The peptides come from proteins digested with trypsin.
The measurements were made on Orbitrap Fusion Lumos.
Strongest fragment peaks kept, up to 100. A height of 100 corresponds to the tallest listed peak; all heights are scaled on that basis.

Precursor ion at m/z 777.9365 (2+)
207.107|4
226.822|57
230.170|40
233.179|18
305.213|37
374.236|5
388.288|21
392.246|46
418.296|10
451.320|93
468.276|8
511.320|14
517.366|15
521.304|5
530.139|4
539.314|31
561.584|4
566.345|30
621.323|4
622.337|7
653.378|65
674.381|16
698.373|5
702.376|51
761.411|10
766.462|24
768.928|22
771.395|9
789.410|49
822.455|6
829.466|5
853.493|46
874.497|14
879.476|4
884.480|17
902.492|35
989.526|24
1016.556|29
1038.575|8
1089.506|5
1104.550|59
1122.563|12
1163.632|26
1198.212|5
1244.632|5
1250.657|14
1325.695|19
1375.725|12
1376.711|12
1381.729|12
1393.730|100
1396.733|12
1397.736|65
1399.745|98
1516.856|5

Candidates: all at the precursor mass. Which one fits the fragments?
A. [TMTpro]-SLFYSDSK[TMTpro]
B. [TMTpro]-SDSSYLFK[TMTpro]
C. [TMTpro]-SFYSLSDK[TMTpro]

[TMTpro]-SFYSLSDK[TMTpro], choice C.

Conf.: firm
Assignments: 305.213 = whole tag, 392.246 = b1+, 451.320 = y1+, 511.320 = a2+, 521.304 = b2-H2O+, 539.314 = b2+, 566.345 = y2+, 653.378 = y3+, 674.381 = a3+, 702.376 = b3+, 761.411 = a4+, 766.462 = y4+, 768.928 = prec-H2O++, 771.395 = b4-H2O+, 789.410 = b4+, 853.493 = y5+, 874.497 = a5+, 884.480 = b5-H2O+, 902.492 = b5+, 989.526 = b6+, 1016.556 = y6+, 1104.550 = b7+, 1163.632 = y7+